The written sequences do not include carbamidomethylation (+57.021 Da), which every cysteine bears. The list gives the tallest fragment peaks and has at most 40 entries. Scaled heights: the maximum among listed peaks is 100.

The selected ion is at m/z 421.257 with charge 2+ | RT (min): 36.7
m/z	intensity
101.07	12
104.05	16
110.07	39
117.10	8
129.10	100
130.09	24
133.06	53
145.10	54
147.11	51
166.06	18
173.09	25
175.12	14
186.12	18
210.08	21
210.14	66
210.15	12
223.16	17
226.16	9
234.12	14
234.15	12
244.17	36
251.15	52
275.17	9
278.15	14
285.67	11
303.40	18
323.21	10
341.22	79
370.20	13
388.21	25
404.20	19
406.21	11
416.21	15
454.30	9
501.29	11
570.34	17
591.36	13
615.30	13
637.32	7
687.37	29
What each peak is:
y1 +K	147.11
y2 +P	244.17
y3 +P	341.22
y4 +L	454.30
y5 +H	591.36
b2 +LH	251.15
b3 +H	388.21
b4 +L	501.29
y1-H2O	129.10
y1-NH3	130.09
y2-H2O	226.16
y3-H2O	323.21
b3-H2O	370.20
a2	223.16
imm(H)	110.07
Rank 1: LHHLPPK, 99%
Molecular formula: C40H64N12O8
Calculated mass: 840.4970 Da
Backbone bonds with an ion: 5 of 6
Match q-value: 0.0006
Protein match: Succinate dehydrogenase [ubiquinone] flavoprotein subunit, mitochondrial (SdhA, Q94523)
Residues: 365-371
Taxon: Drosophila melanogaster
Measured neutral mass: 840.499 Da
Peptide ends: one end was not made by the enzyme
Stretches of unproven order: L1-H2

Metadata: The biological source of the sample is Drosophila melanogaster. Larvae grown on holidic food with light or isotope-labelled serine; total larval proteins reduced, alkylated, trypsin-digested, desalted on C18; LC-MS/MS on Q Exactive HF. The peptides result from digestion with trypsin. Fragmented using HCD.